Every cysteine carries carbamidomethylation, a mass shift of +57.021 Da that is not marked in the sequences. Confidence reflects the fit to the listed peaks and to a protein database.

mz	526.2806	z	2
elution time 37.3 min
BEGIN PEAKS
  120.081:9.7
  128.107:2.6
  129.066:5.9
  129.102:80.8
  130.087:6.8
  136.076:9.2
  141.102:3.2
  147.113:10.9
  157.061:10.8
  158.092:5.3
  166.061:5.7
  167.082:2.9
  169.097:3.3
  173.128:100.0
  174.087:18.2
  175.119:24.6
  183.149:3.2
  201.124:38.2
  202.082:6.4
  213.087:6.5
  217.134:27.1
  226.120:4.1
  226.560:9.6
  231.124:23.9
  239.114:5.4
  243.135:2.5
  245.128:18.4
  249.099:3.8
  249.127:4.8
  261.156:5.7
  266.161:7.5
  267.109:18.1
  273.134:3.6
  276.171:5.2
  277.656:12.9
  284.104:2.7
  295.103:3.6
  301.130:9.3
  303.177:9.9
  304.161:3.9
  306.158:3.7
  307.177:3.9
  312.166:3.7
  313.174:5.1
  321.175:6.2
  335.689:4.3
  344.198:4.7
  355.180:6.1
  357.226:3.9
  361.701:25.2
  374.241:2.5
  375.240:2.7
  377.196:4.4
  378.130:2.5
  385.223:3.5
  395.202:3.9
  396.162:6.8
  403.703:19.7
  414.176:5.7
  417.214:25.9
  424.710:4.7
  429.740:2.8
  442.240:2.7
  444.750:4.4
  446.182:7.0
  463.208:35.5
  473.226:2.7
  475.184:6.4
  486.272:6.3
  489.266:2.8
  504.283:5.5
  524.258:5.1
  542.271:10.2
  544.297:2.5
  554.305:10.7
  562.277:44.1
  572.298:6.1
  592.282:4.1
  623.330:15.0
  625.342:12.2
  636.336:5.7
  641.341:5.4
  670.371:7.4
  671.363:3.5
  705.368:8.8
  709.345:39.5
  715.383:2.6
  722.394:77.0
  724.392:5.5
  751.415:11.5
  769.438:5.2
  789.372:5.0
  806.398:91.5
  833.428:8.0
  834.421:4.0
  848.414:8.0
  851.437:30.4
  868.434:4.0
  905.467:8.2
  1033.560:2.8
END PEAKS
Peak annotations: 175.119 -> y1 +R, 304.161 -> y2 +E, 554.305 -> y4 +HL, 277.656 -> y4++, 625.342 -> y5 +A, 313.174 -> y5++, 722.394 -> y6 +P, 361.701 -> y6++, 851.437 -> y7 +E, 201.124 -> b2 +SI, 158.092 -> y1-NH3, 705.368 -> y6-NH3, 833.428 -> y7-H2O, 417.214 -> y7-H2O++, 173.128 -> a2, 306.158 -> PAH internal
Sequences that fit:
1. SIEPAHLER - 0.99
Modifications: none | Chemical formula: C45H74N14O15 | Backbone bonds with an ion: 6 of 8 | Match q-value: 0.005 | Species: Fervidobacterium pennivorans | Precursor neutral mass: 1050.547 Da

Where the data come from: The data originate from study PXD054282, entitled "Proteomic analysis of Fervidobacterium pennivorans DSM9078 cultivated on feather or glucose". Sample origin: Fervidobacterium pennivorans DSM 9078. Conditions of this sample: strain: DSM 9078; genome: CP003260. Peptides were produced with trypsin as the protease. Spectra from Orbitrap Exploris 480.